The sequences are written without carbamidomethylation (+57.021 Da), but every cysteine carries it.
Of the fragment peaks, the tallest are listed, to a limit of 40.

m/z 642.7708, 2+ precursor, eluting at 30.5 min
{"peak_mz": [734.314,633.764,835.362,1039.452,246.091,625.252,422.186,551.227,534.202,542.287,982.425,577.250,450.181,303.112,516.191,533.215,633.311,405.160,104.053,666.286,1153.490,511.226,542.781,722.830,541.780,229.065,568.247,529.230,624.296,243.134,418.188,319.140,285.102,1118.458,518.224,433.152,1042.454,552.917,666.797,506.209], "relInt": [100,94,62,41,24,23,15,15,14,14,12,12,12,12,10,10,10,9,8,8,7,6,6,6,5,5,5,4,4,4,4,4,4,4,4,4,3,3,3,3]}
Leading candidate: MNGFTPDEMSR
P(correct): 0.99
Modifications: none
Chemical formula: C52H81N15O19S2
Calculated monoisotopic mass: 1283.5275 Da
Precursor neutral mass: 1283.527 Da
Fragment assignments: 734.314 (y6); 835.362 (y7 +T); 418.188 (y7^2+); 982.425 (y8 +F); 1039.452 (y9 +G); 1153.490 (y10 +N); 577.250 (y10^2+); 246.091 (b2 +MN); 303.112 (b3 +G); 450.181 (b4 +F); 551.227 (b5 +T); 511.226 (y9-H2O^2+); 568.247 (y10-H2O^2+); 229.065 (b2-NH3); 285.102 (b3-H2O); 433.152 (b4-NH3); 533.215 (b5-H2O); 534.202 (b5-NH3); 422.186 (a4); 633.764 (precursor-H2O^2+); 319.140 (internal NGF); 104.053 (immonium M)

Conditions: Conditions of this sample: run type: standard. Which fragmentation method? HCD. The sample consists of synthetic peptides.